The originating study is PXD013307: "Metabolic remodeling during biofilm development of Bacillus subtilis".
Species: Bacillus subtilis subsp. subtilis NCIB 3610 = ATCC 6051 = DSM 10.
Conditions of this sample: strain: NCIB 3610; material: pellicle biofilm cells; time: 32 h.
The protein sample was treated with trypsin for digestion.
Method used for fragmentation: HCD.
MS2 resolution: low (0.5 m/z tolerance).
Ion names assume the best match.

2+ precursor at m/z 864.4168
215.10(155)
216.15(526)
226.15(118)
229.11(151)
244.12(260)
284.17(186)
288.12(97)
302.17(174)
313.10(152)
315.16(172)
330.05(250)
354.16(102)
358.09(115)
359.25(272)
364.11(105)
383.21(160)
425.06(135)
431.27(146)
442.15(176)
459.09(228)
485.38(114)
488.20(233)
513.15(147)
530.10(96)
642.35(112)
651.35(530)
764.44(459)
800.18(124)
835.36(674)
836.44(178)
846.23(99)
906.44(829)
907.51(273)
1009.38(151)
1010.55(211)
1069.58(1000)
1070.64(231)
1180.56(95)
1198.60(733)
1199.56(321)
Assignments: 288.12 -> y2+ | 359.25 -> y3+ | 488.20 -> y4+ | 651.35 -> y5+ | 764.44 -> y6+ | 835.36 -> y7+ | 906.44 -> y8+ | 1069.58 -> y9+ | 1198.60 -> y10+ | 216.15 -> b2+ | 330.05 -> b3+ | 459.09 -> b4+ | 530.10 -> b5+ | 1180.56 -> y10-H2O+ | 313.10 -> b3-NH3+ | 442.15 -> b4-NH3+ | 513.15 -> b5-NH3+ | 642.35 -> b6-NH3+ | 302.17 -> a3+ | 431.27 -> a4+ | 836.44 -> y7+ 13C | 907.51 -> y8+ 13C | 1070.64 -> y9+ 13C | 1199.56 -> y10+ 13C
What it could be:
  TNNEAEYAALYEAIR (prob. 0.99)
PTMs: none; Calculated monoisotopic mass: 1726.8162 Da; Residues the ladder does not order: T1-N2, I14-R15